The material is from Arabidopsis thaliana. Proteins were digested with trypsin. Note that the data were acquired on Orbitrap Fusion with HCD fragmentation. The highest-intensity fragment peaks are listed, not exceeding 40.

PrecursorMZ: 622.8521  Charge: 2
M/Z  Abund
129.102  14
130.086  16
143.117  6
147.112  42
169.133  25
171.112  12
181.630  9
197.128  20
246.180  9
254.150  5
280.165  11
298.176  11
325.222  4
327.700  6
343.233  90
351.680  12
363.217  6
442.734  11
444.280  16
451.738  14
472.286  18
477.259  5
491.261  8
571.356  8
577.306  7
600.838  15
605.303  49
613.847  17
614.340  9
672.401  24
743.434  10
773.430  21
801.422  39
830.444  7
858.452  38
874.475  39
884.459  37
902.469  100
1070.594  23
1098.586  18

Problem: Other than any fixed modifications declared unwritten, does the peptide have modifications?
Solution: Modifications to report: none.

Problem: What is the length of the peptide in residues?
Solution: The peptide has 11 residues.

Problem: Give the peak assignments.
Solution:
129.102,y1-18
130.086,y1-17
147.112,y1
169.133,PV-28 internal
197.128,PV internal
246.180,y2
280.165,PVT-18 internal
298.176,PVT internal
325.222,y3-18
343.233,y3
351.680,b6^2
442.734,b8-18^2
444.280,y4
451.738,b8^2
491.261,b9-18^2
577.306,a5
605.303,b5
613.847,parent-18^2
614.340,parent-17^2
773.430,a7
801.422,b7
874.475,a8
884.459,b8-18
902.469,b8
1070.594,a10
1098.586,b10

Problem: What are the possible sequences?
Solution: REFTAPVTPVK 99%

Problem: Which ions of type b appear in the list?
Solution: b5, b6, b7, b8 and b10.

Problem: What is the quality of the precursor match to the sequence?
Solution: The computed m/z is 622.8535; the error is therefore -2.3 ppm.

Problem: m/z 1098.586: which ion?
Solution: m/z 1098.586 represents b10, namely the first 10 residues (REFTAPVTPV), charge 1+.